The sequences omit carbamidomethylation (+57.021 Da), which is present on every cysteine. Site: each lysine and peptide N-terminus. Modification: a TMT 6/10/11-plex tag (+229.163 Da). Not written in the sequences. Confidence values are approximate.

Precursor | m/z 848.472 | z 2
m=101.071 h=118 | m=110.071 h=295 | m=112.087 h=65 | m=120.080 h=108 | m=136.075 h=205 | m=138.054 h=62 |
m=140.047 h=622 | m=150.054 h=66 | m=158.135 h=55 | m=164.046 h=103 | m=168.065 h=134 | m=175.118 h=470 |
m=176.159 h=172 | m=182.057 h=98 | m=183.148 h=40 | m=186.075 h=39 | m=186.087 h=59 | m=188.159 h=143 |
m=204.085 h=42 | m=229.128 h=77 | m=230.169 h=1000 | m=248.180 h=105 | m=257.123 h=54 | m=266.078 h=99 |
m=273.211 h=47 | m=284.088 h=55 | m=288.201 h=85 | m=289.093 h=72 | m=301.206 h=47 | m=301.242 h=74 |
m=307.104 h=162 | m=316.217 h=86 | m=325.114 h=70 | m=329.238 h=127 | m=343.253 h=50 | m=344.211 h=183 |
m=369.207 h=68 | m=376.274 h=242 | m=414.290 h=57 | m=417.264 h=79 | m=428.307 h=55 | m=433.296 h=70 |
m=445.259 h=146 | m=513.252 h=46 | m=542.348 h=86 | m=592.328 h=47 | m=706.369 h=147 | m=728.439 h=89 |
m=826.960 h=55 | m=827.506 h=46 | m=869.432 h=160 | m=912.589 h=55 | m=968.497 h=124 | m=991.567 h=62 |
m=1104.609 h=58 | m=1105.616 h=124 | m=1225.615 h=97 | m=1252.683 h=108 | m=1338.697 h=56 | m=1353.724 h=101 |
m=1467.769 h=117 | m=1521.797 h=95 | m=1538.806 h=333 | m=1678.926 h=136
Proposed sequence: NTFNYVAGQLIAR
Reliability: secure, 99%
PTMs: only the fixed ones
Calculated mass: 1694.9307 Da
Explained intensity: 40%
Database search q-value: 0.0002
Source protein: Glucuronosyltransferase (NEMVEDRAFT_v1g116699, A7SFQ4)
Position in protein: 174-186
Species: Nematostella vectensis
Annotation:
175.118  y1
728.439  y7
827.506  y8
1104.609  y10
344.211  b1
445.259  b2
592.328  b3
706.369  b4
869.432  b5
968.497  b6
229.128  y2-NH3
316.217  a1
417.264  a2
257.123  int. AGQ
101.071  imm(Q)
112.087  imm(R-NH3)
120.080  imm(F)
136.075  imm(Y)
230.169  whole tag

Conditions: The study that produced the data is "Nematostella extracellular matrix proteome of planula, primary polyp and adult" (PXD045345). Derived from Nematostella vectensis. Experimental condition: material: decellularized mesoglea (extracellular matrix). The peptides result from digestion with trypsin. The data come from Q Exactive.